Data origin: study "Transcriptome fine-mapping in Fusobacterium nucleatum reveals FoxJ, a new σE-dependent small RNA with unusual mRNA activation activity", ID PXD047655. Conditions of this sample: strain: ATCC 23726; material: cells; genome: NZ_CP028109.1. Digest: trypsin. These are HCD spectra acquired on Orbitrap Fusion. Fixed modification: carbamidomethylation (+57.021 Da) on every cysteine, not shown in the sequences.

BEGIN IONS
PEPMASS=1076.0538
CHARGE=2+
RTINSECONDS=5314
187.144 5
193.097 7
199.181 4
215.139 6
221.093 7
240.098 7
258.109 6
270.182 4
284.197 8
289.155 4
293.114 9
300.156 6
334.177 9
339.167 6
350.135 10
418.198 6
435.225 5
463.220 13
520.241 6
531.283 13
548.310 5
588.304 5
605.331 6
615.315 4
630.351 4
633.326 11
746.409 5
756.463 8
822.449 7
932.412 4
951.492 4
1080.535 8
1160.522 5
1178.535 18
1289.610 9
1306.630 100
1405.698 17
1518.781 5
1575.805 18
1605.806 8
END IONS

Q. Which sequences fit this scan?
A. LGYELGLVPEEEYQRVEK
Assignment confidence: 0.99
Alternatives: none in contention

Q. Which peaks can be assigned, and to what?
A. y6 822.449 | y7 951.492 | y8 1080.535 | y10 1306.630 | y11 1405.698 | y12 1518.781 | y13 1575.805 | b3 334.177 | b4 463.220 | b6 633.326 | b7 746.409 | y10-NH3 1289.610 | b6-H2O 615.315 | a4 435.225 | a6 605.331 | internal GY-CO 193.097 | internal GY 221.093 | internal GLV 270.182 | internal LGL 284.197 | internal YE 293.114 | internal ELG 300.156 | internal GYE 350.135

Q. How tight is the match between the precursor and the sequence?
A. Taking 1076.0521 as the calculated m/z, the error equals +1.6 ppm.